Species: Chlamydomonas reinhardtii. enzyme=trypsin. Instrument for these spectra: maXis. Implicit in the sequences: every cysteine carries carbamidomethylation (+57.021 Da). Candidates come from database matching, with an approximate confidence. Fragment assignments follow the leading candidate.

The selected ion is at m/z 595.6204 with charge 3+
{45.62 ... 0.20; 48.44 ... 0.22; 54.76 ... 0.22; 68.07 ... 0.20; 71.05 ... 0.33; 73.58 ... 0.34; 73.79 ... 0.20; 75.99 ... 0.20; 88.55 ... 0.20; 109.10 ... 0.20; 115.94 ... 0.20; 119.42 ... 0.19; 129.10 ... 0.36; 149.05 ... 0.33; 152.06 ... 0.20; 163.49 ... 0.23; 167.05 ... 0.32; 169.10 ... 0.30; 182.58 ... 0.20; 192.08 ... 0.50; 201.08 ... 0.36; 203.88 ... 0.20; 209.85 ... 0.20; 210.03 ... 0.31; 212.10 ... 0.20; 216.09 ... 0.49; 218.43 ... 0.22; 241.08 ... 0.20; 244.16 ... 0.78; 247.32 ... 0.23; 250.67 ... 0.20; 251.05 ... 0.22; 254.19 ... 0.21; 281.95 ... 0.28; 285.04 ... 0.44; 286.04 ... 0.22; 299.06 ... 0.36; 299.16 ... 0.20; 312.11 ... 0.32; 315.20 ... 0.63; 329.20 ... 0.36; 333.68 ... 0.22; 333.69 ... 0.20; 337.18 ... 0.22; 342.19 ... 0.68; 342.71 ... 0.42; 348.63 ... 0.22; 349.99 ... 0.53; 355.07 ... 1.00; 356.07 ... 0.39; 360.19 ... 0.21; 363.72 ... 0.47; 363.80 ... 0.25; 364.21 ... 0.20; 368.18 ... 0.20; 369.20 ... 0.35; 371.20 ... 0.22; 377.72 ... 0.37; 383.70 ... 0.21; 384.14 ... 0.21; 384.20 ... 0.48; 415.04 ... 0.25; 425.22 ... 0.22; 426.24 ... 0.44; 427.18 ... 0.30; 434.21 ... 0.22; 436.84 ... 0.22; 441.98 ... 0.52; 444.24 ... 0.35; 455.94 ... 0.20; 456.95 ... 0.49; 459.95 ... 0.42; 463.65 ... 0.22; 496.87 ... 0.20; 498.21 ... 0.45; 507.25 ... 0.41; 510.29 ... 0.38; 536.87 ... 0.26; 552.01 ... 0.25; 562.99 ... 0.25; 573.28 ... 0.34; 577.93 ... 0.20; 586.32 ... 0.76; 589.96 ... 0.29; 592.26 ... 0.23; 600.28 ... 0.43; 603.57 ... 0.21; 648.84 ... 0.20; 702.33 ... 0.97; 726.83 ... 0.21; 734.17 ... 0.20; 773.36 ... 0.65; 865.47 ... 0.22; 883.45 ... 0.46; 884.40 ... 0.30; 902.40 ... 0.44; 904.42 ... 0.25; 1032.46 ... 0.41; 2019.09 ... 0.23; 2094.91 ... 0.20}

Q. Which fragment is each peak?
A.
- 129.10: b2++
- 244.16: y2
- 315.20: y3
- 333.68: b6-NH3++
- 342.19: b6++
- 369.20: b7-NH3++
- 426.24: y4-H2O
- 427.18: internal AEEP
- 444.24: y4
- 498.21: internal PAEEA
- 573.28: y5
- 586.32: b5
- 600.28: y11++
- 702.33: y6
- 726.83: b13-H2O++
- 773.36: y7
- 883.45: b8
- 884.40: y8-H2O
- 902.40: y8

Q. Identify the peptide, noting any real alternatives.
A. KKAEEPAEEAEEEAPK
Chance of being right: 0.99

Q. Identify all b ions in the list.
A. b2, b5, b6 and b8.

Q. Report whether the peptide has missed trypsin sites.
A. The chain stayed uncut after K1 and K2, which makes 2.

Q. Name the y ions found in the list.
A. y2, y3, y4, y5, y6, y7, y8 and y11.

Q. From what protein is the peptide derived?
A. Nop domain-containing protein (CHLRE_10g441400v5, A0A2K3DAI9), residues 454 to 469.